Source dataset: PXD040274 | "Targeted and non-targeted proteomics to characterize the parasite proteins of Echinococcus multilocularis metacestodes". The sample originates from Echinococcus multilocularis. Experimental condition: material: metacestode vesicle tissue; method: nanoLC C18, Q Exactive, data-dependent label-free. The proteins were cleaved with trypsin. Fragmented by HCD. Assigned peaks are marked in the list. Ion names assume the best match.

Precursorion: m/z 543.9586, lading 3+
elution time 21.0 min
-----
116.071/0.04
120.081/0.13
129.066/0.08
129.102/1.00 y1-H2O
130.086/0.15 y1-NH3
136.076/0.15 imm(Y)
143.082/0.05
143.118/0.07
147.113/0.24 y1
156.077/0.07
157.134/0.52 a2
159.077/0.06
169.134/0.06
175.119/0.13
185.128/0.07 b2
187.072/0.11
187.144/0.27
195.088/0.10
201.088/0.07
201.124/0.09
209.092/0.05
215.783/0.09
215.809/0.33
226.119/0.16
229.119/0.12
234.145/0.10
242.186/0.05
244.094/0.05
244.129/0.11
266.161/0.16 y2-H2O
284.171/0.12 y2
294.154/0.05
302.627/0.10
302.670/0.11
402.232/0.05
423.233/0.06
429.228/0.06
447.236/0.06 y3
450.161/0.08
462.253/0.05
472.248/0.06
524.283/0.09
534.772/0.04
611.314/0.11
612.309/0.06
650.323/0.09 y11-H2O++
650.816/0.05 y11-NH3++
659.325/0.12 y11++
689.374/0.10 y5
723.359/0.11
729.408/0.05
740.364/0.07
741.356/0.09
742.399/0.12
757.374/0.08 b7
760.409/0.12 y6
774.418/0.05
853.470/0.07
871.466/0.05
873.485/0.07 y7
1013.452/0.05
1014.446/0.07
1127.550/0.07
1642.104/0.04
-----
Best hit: AIKDAEELANKYHK
Confidence: very strong
Theoretical neutral mass: 1628.8522 Da
Precursor mass error: +1.1 ppm
Source protein: ATP synthase subunit b (EmuJ_001151500, A0A068YNW8)
Residues: 53-66
Precursor neutral mass: 1628.854 Da
Residues the ladder does not order: A1-I2, D4-E7, N10-K11